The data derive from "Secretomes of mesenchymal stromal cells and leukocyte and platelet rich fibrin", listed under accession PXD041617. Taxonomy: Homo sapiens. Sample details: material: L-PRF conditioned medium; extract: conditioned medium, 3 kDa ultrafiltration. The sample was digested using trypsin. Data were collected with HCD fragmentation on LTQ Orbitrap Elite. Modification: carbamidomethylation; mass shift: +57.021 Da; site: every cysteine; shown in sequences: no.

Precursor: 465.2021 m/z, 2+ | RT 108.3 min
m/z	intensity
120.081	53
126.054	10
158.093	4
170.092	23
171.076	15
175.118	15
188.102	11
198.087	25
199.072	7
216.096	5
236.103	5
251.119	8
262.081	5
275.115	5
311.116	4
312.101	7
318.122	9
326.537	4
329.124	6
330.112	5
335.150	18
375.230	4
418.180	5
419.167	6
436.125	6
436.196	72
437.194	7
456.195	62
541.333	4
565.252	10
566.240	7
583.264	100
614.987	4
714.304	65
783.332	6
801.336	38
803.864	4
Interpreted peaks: 120.08 = F immonium, 158.09 = y1-NH3, 175.12 = y1, 188.10 = a2, 198.09 = b2-H2O, 199.07 = b2-NH3, 216.10 = b2, 318.12 = y2-NH3, 329.12 = b3-H2O, 330.11 = b3-NH3, 335.15 = y2, 419.17 = y3-NH3, 436.20 = y3, 456.20 = precursor-H2O^2, 565.25 = y4-H2O, 566.24 = y4-NH3, 583.26 = y4, 714.30 = y5, 783.33 = y6-H2O, 801.34 = y6
Rank 1: QSMFTCR [very high, 99%]
Monoisotopic mass: 928.3895 Da; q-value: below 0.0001; Protein match: Immunoglobulin heavy constant mu (IGHM, P01871); Protein positions: 192-198; Protein's organism: Homo sapiens; Measured neutral mass: 928.390 Da; Cleavage: one end was not made by the enzyme